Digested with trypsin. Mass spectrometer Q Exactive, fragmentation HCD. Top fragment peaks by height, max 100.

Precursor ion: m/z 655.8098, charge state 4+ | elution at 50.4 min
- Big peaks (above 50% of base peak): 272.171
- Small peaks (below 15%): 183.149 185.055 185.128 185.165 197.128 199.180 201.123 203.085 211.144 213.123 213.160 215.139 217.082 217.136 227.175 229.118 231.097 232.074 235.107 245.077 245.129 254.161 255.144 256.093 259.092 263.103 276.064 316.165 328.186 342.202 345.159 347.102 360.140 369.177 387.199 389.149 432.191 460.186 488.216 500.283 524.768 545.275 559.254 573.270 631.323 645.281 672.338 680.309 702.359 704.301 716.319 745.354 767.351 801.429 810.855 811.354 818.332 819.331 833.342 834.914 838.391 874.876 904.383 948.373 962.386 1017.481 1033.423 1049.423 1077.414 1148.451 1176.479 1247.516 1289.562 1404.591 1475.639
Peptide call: IAC[Carbamidomethyl]DLVDEGMRTEEEAVAMIDPR
Chance of being right: 0.99
Not ruled out: n/a
Mods: carbamidomethylation on C3 | Chemical formula: C107H178N30O40S3 | Calculated mass: 2619.1979 Da | Precursor error: +4.7 ppm | Bond coverage: 12 of 22
Assignments:
  185.128 b2
  185.165 int. LV-28
  201.123 int. DL-28
  203.085 int. AM
  213.160 int. LV
  217.082 int. DE-28
  229.118 int. DL
  231.097 int. TE
  232.074 int. AC[Carbamidomethyl]
  245.077 int. DE
  254.161 y2-18
  255.144 y2-17
  259.092 int. EE
  272.171 y2
  276.064 int. C[Carbamidomethyl]D
  316.165 y5^2+
  328.186 int. DLV
  345.159 b3
  347.102 int. AC[Carbamidomethyl]D
  360.140 int. TEE
  387.199 y3
  389.149 int. C[Carbamidomethyl]DL
  432.191 a4
  460.186 b4
  488.216 int. C[Carbamidomethyl]DLV
  500.283 y4
  545.275 a5
  573.270 b5
  631.323 y5
  672.338 b6
  702.359 y6
  801.429 y7
  874.876 b15^2+